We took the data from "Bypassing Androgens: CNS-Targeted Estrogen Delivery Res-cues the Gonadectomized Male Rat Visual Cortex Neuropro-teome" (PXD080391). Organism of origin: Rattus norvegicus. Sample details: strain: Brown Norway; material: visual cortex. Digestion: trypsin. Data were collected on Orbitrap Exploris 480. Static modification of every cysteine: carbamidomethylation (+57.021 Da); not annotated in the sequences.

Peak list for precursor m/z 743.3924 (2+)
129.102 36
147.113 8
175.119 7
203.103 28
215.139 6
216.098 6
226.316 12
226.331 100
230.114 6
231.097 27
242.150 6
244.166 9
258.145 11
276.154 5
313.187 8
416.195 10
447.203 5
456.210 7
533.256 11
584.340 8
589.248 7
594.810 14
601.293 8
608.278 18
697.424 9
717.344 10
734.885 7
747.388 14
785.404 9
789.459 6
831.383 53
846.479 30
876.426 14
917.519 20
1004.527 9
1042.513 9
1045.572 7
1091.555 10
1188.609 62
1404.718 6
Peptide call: SPLPSKETIEQEK, probability 99%
Modified residues: none | Molecular formula: C64H108N16O24 | Mass error: -1.3 ppm | Share of listed intensity explained: 33% | Backbone bonds with an ion: 8 of 12 | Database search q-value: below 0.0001 | Taxon: Rattus norvegicus | Measured neutral mass: 1484.770 Da
Ion assignments: 129.10: y1-18, 147.11: y1, 258.15: y2-18, 276.15: y2, 313.19: internal PSK, 533.26: y4, 594.81: y10^2, 734.89: precursor-17^2, 747.39: y6, 876.43: y7, 1004.53: y8, 1091.56: y9, 1188.61: y10
Probable co-eluting peptide: KAAAELLQSQGSQAGGSQTLKR, 3+, precursor 743.74. Ions: 175.12: y1, 584.34: b6, 697.42: b7, 789.46: y7, 846.48: y8, 917.52: y9, 1045.57: y10, 1404.72: y14